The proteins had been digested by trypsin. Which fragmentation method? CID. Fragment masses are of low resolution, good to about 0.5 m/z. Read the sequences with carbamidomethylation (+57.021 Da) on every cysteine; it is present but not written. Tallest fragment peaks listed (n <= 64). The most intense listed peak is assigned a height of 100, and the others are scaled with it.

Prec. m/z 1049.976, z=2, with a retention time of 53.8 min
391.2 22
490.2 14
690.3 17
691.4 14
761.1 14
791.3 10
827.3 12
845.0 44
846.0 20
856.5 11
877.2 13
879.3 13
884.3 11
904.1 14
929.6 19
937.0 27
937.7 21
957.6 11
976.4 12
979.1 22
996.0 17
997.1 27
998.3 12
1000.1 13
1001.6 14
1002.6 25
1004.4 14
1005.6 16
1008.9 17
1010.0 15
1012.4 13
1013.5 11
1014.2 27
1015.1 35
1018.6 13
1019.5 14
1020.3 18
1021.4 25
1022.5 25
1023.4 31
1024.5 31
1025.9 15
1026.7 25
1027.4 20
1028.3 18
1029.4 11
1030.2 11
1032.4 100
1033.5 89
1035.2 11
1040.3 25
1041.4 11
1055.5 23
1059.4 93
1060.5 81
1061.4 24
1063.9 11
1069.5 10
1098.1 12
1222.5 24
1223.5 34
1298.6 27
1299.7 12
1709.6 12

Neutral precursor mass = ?
The value is 2097.937 Da, the product of (m/z − 1.00728) and 2.

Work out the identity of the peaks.
1059.4: y10, 937.0: y16++, 1022.5: b8-H2O, 1040.3: b8, 1222.5: y11, 391.2: y3, 690.3: y6, 761.1: y7, 490.2: y4, 877.2: b7, 1012.4: a8, 1041.4: b8 M+1, 791.3: y14++

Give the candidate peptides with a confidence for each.
IICMDDEYPSNASLVESR (confident)